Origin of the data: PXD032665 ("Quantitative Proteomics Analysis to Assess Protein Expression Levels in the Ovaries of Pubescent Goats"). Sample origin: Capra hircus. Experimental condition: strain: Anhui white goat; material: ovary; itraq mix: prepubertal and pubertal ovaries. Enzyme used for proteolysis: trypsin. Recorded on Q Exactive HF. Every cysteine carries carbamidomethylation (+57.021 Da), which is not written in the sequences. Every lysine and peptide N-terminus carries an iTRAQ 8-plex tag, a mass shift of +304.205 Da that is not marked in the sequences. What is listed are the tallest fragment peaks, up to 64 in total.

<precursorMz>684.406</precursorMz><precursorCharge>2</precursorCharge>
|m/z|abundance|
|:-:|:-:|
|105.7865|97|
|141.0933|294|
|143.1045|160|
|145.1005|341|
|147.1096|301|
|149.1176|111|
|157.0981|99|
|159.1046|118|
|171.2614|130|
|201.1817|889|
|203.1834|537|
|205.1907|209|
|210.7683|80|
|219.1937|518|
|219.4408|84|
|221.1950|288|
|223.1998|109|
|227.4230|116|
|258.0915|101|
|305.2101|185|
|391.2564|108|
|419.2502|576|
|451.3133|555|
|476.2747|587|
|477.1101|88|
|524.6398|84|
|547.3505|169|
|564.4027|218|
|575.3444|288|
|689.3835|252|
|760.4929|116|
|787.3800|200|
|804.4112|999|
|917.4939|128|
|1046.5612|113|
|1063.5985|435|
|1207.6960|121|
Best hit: NGVNDIK - confident, 99%
Mods: only the fixed ones | Theoretical neutral mass: 1366.8030 Da | Explained intensity: 45% | Cleavages seen: 6 of 6 | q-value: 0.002 | Neutral mass: 1366.797 Da | Order not fixed by the main ion series: none
Peak identities:
157.0981,int GV
305.2101,whole tag
391.2564,a1
419.2502,b1
451.3133,y1
476.2747,b2
547.3505,a3
564.4027,y2
575.3444,b3
689.3835,b4
787.3800,b5-NH3
804.4112,b5
917.4939,b6